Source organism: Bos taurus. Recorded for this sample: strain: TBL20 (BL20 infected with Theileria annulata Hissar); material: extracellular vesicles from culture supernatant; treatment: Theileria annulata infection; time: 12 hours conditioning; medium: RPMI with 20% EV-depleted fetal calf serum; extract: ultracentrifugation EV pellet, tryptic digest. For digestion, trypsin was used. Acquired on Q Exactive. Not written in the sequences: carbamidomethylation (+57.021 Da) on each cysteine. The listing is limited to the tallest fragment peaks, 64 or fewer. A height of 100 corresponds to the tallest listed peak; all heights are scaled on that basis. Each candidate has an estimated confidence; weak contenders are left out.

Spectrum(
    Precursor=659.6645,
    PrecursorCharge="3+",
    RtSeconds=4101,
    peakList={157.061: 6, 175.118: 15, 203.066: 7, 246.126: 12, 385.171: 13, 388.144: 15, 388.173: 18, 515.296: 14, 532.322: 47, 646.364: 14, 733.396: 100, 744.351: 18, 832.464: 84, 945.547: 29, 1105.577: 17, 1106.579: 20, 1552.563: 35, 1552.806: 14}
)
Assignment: SDLSQNVQCIVSNPLFR
Estimated probability: 99%
Mods: only the fixed ones
Calculated monoisotopic mass: 1975.9786 Da
Error: -3.5 ppm
Backbone bonds with an ion: 9 of 16
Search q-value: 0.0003
Species: Bos taurus
Measured neutral mass: 1975.972 Da
Order taken from the database: S1-D2, L3-V7, P14-F16
Peak assignments:
- 175.118: y1+
- 203.066: b2+
- 385.171: b4-H2O+
- 515.296: y4-NH3+
- 532.322: y4+
- 646.364: y5+
- 733.396: y6+
- 744.351: b7+
- 832.464: y7+
- 945.547: y8+
- 1105.577: y9+
- 1106.579: y9+ iso1